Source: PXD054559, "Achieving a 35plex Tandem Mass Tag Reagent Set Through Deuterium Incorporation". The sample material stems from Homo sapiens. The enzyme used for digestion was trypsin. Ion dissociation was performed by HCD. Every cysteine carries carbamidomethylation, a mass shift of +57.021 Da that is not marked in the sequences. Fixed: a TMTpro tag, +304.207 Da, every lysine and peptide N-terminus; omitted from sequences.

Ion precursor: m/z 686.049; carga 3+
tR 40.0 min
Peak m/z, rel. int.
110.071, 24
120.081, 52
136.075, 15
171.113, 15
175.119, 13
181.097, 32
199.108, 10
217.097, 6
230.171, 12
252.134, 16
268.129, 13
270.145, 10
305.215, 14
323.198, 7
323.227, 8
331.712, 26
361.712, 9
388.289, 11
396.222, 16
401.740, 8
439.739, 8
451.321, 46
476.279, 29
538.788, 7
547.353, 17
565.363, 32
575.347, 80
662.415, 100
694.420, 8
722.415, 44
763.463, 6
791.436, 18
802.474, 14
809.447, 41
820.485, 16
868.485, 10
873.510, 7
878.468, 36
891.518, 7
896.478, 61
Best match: GNVFSSPTAAGTPNK
Reliability: 99%
Modified residues: only the fixed ones | Chemical formula: C78[13C]14H148N20[15N]4O28 | Calculated mass: 2055.1246 Da | Species: Homo sapiens
Annotated peaks: {"120.081": "immonium F", "171.113": "internal PT-28", "181.097": "internal PT-18", "199.108": "internal PT", "252.134": "internal PTA-18", "270.145": "internal PTA", "305.215": "intact tag", "323.198": "y3-17(2+)", "331.712": "y3(2+)", "401.740": "y5-18(2+)", "451.321": "y1", "476.279": "b2", "547.353": "a3", "565.363": "y2", "575.347": "b3", "662.415": "y3", "694.420": "a4", "722.415": "b4", "763.463": "y4", "791.436": "b5-18", "802.474": "y5-18", "809.447": "b5", "820.485": "y5", "868.485": "a6", "873.510": "y6-18", "878.468": "b6-18", "891.518": "y6", "896.478": "b6"}